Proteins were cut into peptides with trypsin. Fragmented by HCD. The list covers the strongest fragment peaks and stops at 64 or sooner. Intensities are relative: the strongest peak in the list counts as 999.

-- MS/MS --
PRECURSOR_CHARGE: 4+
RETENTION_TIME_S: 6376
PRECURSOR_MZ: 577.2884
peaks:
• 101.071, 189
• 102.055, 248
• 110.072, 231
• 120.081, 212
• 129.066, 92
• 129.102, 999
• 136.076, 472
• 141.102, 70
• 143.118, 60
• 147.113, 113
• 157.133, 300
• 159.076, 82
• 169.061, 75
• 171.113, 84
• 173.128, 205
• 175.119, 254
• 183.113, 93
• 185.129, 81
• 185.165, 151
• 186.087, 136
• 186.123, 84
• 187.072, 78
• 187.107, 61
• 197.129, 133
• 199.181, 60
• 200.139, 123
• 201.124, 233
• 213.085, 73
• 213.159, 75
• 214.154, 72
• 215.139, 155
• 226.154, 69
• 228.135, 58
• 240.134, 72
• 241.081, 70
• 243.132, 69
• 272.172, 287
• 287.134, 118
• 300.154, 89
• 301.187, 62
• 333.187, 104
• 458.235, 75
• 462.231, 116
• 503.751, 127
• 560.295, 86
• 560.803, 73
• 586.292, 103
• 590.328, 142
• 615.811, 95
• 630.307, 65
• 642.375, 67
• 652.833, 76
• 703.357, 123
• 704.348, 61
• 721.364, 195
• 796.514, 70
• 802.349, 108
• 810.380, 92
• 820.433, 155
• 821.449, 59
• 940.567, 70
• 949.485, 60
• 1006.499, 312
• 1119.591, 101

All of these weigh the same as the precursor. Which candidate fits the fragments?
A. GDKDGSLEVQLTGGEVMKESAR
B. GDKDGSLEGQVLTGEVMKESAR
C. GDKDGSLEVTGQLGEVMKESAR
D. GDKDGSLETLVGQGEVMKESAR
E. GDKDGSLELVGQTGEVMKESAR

GDKDGSLEVTGQLGEVMKESAR, option C. How many b and y ions match? 11 for A, 10 for B, 14 for C, 10 for D and 10 for E.

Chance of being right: 99%
Fragment annotation: Imm-Q = 101.071 | Imm-E = 102.055 | y1 = 175.119 | internal-TGQ = 287.134 | internal-LGE = 300.154 | y3 = 333.187 | y4 = 462.231 | y9^2+ = 503.751 | y10^2+ = 560.295 | y5 = 590.328 | y11-NH3^2+ = 615.811 | y12^2+ = 652.833 | y13^2+ = 703.357 | y6-NH3 = 704.348 | y6 = 721.364 | b8 = 802.349 | y7 = 820.433 | y8 = 949.485 | y9 = 1006.499 | y10 = 1119.591